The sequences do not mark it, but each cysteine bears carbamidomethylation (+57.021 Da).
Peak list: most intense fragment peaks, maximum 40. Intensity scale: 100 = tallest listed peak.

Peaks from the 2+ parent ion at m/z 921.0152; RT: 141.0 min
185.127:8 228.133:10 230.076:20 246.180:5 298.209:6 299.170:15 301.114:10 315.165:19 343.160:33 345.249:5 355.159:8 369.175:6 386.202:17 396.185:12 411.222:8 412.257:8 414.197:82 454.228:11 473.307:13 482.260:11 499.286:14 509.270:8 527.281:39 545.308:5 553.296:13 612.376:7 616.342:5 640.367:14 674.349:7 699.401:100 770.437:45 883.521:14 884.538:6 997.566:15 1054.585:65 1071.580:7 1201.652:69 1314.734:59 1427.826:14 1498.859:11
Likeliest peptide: DGGIAILFGNLAPEGAVVK (confident)
PTMs: none; Chemical formula: C84H137N21O25; Monoisotopic mass: 1840.0094 Da; Precursor error: +3.5 ppm; Explained intensity: 92%; Bonds covered: 13 of 18; Order not shown by the fragments: D1-G3, P13-E14, G15-A16, V18-K19
Identified fragments:
185.127 8 int IA
228.133 10 int NL
230.076 20 b3
246.180 5 y2
298.209 6 int IAI
299.170 15 int NLA
301.114 10 n/a
315.165 19 a4
343.160 33 b4
345.249 5 y3
355.159 8 int APEG
369.175 6 n/a
386.202 17 a5
396.185 12 b5-H2O
411.222 8 int LAPE
412.257 8 n/a
414.197 82 b5
454.228 11 int PEGAV
473.307 13 y5
482.260 11 n/a
499.286 14 y10++
509.270 8 b6-H2O
527.281 39 b6
545.308 5 n/a
553.296 13 int PEGAVV
612.376 7 n/a
616.342 5 n/a
640.367 14 b7
674.349 7 n/a
699.401 100 y7
770.437 45 y8
883.521 14 y9
884.538 6 n/a
997.566 15 y10
1054.585 65 y11
1071.580 7 b11
1201.652 69 y12
1314.734 59 y13
1427.826 14 y14
1498.859 11 y15

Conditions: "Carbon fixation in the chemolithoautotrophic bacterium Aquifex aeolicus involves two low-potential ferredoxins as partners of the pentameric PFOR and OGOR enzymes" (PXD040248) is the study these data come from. Origin (species): Aquifex aeolicus. The sample: strain: VF5; material: cells; medium: SME mineral medium with H2/CO2 and thiosulfate; time: late exponential phase; extract: soluble fraction. Digested with trypsin. Recorded with HCD fragmentation (instrument: Q Exactive).